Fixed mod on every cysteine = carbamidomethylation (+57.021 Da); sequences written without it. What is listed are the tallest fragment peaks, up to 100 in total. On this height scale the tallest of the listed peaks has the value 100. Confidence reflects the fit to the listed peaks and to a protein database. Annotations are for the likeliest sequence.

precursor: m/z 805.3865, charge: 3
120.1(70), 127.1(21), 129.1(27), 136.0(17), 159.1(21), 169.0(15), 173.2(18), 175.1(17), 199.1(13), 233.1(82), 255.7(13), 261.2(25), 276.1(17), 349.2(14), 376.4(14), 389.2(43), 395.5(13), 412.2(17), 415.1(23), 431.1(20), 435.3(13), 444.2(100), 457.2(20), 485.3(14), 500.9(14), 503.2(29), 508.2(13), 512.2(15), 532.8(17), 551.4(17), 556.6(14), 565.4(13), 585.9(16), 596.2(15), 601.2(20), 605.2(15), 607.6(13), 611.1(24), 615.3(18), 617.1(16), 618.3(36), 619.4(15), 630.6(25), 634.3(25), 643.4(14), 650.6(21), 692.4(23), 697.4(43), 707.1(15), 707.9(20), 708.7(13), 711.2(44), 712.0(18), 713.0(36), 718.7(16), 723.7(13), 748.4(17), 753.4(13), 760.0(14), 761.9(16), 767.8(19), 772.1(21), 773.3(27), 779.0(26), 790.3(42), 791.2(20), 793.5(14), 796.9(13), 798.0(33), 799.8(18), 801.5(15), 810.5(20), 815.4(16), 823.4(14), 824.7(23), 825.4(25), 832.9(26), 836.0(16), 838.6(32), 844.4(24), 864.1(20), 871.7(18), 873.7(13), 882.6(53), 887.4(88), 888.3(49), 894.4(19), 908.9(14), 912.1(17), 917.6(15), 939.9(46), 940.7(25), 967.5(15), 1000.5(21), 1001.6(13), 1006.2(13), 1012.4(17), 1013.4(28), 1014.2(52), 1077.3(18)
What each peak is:
  175.1 y1
  618.3 y6
  790.3 y8
  887.4 y9
  444.2 y9^2
  1000.5 y10
  882.6 y17^2
  261.2 b2
  894.4 b7
  650.6 b11^2
  707.9 b12^2
  485.3 y5-18
  773.3 y8-17
  233.1 a2
  120.1 immonium F
  136.0 immonium Y
  159.1 immonium W
  619.4 y6 13C
  791.2 y8 13C
  888.3 y9 13C
  1001.6 y10 13C
Plausible peptides:
  LFEFNGWGGKYDLPGDDTVGAR (confidence 98%)
Mods: none
Molecular formula: C110H156N28O34
Calculated mass: 2413.1339 Da
Precursor error: +1.6 ppm
Matched intensity: 33%
Neutral mass: 2413.138 Da
Stretches of unproven order: L1-F2, E3-N5, G6-W7, G8-Y11, G15-D16, D17-A21

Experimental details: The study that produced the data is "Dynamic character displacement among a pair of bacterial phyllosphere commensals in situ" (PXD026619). Organisms in this study: Rhizobium sp. Leaf68 and Sphingomonas sp. Leaf257. Digestion was done with trypsin. Mass spectrometer Orbitrap Fusion, fragmentation HCD. Fragment masses are of low resolution, good to about 0.5 m/z.